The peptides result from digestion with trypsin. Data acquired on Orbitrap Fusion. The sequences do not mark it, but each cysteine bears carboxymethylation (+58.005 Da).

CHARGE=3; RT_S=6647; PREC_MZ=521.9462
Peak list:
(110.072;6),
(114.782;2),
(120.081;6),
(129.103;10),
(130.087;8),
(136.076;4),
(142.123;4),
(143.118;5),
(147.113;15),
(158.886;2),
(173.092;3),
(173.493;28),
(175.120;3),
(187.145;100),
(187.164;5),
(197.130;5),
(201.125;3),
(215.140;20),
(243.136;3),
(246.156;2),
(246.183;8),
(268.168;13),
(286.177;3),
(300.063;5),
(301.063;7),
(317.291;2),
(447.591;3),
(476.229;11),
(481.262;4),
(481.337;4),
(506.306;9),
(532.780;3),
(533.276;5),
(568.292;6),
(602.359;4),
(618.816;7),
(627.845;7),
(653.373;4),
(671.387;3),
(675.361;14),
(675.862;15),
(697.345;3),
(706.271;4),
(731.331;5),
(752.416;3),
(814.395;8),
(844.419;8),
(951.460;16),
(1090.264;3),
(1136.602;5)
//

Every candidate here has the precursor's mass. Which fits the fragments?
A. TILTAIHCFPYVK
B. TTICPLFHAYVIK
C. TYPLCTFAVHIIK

Answer: A
Matched b and y ions stand at 10 for A, 1 for B and 2 for C.

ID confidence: high
Fragment annotation: 110.072 (imm. H), 120.081 (imm. F), 129.103 (y1-H2O), 130.087 (y1-NH3), 136.076 (imm. Y), 147.113 (y1), 173.092 (internal-TA), 187.145 (a2), 197.130 (b2-H2O), 215.140 (b2), 246.183 (y2), 268.168 (internal-LTA-H2O), 286.177 (internal-LTA), 476.229 (y7++), 506.306 (y4), 532.780 (y8++), 568.292 (y9++), 618.816 (y10++), 653.373 (y5), 675.361 (y11++), 675.862 (y11++ isotope), 814.395 (y6), 951.460 (y7)